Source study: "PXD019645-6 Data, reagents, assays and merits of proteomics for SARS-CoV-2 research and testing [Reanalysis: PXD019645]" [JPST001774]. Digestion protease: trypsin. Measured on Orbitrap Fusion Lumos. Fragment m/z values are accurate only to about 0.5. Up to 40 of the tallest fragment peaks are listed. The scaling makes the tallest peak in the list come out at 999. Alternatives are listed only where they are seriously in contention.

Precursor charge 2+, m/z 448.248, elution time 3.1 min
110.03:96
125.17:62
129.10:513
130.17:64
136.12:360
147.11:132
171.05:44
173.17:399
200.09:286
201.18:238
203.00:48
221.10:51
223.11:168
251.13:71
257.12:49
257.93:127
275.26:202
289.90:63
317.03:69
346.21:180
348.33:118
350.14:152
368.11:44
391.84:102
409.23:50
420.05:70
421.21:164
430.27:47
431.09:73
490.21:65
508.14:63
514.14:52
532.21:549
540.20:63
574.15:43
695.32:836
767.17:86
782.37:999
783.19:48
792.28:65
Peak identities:
mz,ion
129.10,y1-H2O
136.12,imm Y
147.11,y1
173.17,a2
257.12,y2-H2O
275.26,y2
346.21,y3 or b3-H2O
348.33,y6^2
391.84,y7^2
421.21,b4
532.21,y5
695.32,y6
782.37,y7
783.19,y7 13C
Top candidate: LSYGEAKK
Estimated probability: 99%
Mods: none
Molecular formula: C40H66N10O13
Theoretical neutral mass: 894.4811 Da
Intensity explained: 67%
Bonds covered: 6 of 7
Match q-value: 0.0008
Neutral mass: 894.481 Da
Residues whose order the peaks leave open: E5-A6